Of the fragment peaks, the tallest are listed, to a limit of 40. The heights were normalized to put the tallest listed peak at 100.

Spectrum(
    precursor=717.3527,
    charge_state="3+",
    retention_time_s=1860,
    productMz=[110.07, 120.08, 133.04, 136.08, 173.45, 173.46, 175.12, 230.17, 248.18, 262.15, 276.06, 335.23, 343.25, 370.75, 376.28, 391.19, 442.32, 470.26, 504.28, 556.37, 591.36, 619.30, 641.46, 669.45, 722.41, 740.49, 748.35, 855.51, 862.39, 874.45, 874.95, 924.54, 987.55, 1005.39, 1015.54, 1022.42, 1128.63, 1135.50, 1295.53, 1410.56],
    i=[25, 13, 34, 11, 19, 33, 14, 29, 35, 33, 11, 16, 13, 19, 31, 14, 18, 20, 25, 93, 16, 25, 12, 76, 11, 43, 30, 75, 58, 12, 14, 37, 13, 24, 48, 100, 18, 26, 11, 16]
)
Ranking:
1. [TMT6plex]-LVNLADC[Carbamidomethyl]LC[Carbamidomethyl]NEDLESR [99%]
Elemental formula: C85[13C]4H149N24[15N]O32S2
Calculated mass: 2149.0346 Da
Explained intensity: 73%
Protein's organism: Homo sapiens
Neutral mass: 2149.036 Da
Peaks accounted for: imm C(cam) at 133.04, y1+ at 175.12, intact tag at 230.17, y2+ at 262.15, int DC[Carbamidomethyl] at 276.06, b1+ at 343.25, y3+ at 391.19, b2+ at 442.32, y4+ at 504.28, b3+ at 556.37, y5+ at 619.30, a4+ at 641.46, b4+ at 669.45, b5+ at 740.49, y6+ at 748.35, b6+ at 855.51, y7+ at 862.39, a7+ at 987.55, y8-NH3+ at 1005.39, b7+ at 1015.54, y8+ at 1022.42, b8+ at 1128.63, y9+ at 1135.50, y10+ at 1295.53, y11+ at 1410.56

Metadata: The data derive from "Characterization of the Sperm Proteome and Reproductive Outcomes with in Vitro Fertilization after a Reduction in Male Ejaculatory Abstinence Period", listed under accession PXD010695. The sample was sourced from Homo sapiens. The sample: material: sperm from semen; clinical group: normal. Proteins were cut into peptides with trypsin. Instrument used: Orbitrap Fusion. Fragmentation used: HCD.